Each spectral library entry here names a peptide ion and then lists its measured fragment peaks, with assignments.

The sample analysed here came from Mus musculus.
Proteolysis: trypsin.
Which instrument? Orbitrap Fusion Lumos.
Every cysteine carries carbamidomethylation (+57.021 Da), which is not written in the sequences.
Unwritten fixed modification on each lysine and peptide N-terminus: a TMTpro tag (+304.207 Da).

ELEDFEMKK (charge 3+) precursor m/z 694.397
110.0710	18	?
120.0804	14	imm. F
136.0753	12	?
173.1492	9	?
175.1186	15	?
178.1659	7	?
230.1697	63	?
232.1764	25	?
305.2139	57	tag ion
309.1188	8	?
323.2245	23	?
327.1293	17	?
343.1907	7	?
374.1496	13	?
374.1777	18	?
375.1805	33	?
388.2873	23	?
390.3027	8	?
398.2028	16	?
403.2040	9	?
406.2617	14	a(1)
418.2977	21	?
426.1977	11	?
434.2563	50	b(1)
436.2545	7	?
451.3193	82	y(1)
508.3407	11	?
547.3401	24	b(2)
645.8896	10	y(5)++
676.3826	15	b(3)
726.4960	7	?
728.5012	11	?
736.3027	13	?
791.4092	58	b(4)
815.9342	8	b(8)++
849.3863	18	?
854.5273	10	?
857.5364	26	?
883.6204	8	y(2)
938.4767	18	b(5)
961.0242	21	?
962.4681	7	?
1067.5187	36	b(6)
1130.6368	11	?
1133.6464	31	?
1198.5597	17	b(7)
1231.7136	69	?
1248.6738	16	?
1474.7412	12	?
1487.7861	7	?
1620.8397	12	?
1689.8671	8	?
1694.8853	18	?
1743.8853	11	?
1749.8976	9	?
1752.9161	19	?
1760.9059	25	?
1764.9198	10	?
1766.9211	23	?
1767.9222	34	?
1770.9344	34	?
1772.9308	17	?
1776.9661	9	?
1924.0481	100	?
Match confidence: confident, 99%

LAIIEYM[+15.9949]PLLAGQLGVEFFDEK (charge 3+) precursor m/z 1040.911
110.0710	2	?
120.0805	8	imm. F
136.0754	29	imm. Y
148.8490	3	?
148.8563	4	?
148.8744	5	?
148.8828	3	?
157.0966	3	internal GV
169.0968	3	?
175.1186	3	?
183.1488	21	internal PL-CO
185.1281	3	internal AI
186.0869	3	internal GQ
197.1280	2	?
211.1437	17	internal PL
226.1181	2	?
230.0807	4	?
230.1697	11	?
242.1494	3	internal QL
243.1334	3	internal IE
245.0950	3	internal M[+15.9949]P
257.1240	2	internal AGQ
282.1412	2	?
305.2140	13	tag ion
311.1053	3	internal YM[+15.9949]
323.2245	3	?
324.2277	10	internal PLL
355.1627	3	?
358.1787	3	internal M[+15.9949]PL
370.2083	3	internal LAGQ
388.2871	4	?
390.3030	5	a(1)
395.2650	3	internal PLLA
418.2979	19	b(1)
440.1474	5	internal EYM[+15.9949]
451.3193	25	y(1)
489.3349	29	b(2)
562.3514	3	y(2)-H2O
574.4235	5	a(3)
580.3609	17	y(2)
602.4188	54	b(3)
693.4271	3	?
695.3907	13	y(3)
715.5026	50	b(4)
808.4855	3	?
816.5491	3	a(5)
824.4438	2	y(4)-H2O
842.4562	13	y(4)
843.5419	3	?
844.5446	100	b(5)
979.6125	7	a(6)
989.5234	10	y(5)
989.5972	3	b(6)-H2O
1007.6074	58	b(6)
1090.6438	11	b(7)-CH4SO
1118.5646	11	y(6)
1136.6335	3	b(7)-H2O
1154.6420	48	b(7)
1217.6312	3	y(7)
1256.6438	2	y(8)-H2O
1272.7880	4	?
1274.6545	12	y(8)
1300.7799	4	b(9)-CH4SO
1387.7377	4	y(9)
Match confidence: confident, 99%

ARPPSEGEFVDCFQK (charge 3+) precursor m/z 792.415
110.0708	20	?
120.0804	47	imm. F
136.0753	7	?
155.0810	8	?
175.1185	29	?
181.5791	10	?
222.1565	11	?
226.1180	6	?
230.1696	57	?
232.1765	12	?
258.1446	8	?
280.1105	11	?
305.2138	57	tag ion
323.2245	16	?
333.1880	13	?
341.1449	18	?
362.2352	7	?
376.2511	13	b(1)
384.7376	6	?
388.2869	16	?
390.3024	14	?
411.1865	9	internal PPSE
418.2974	16	?
420.2402	14	?
433.2729	6	?
434.2560	7	?
451.3191	76	y(1)
490.3298	9	?
515.3250	23	b(2)-NH3
519.3095	6	?
522.3550	6	?
532.3506	19	b(2)
548.3722	9	?
550.3138	7	?
562.3513	12	y(2)-NH3
579.3779	16	y(2)
591.3066	5	?
597.2501	11	internal PPSEGE
688.3710	6	?
716.3265	7	?
726.4438	9	?
780.3931	9	?
783.4382	7	?
810.6590	100	?
825.3976	7	b(12)++
828.6707	28	?
886.4771	12	y(4)
942.5325	7	b(6)
958.4120	13	?
1001.5016	7	y(5)
1100.5978	30	a(8)
1111.5656	12	b(8)-NH3
1128.5958	46	b(8)
1166.5592	7	?
1247.6659	30	a(9)
1275.6628	22	b(9)
1331.6213	14	?
1333.6366	36	?
1346.7362	21	?
1410.7556	9	?
1417.7789	7	?
1428.6666	7	?
1489.7578	69	b(11)
1768.8560	14	?
Match confidence: confident, 99%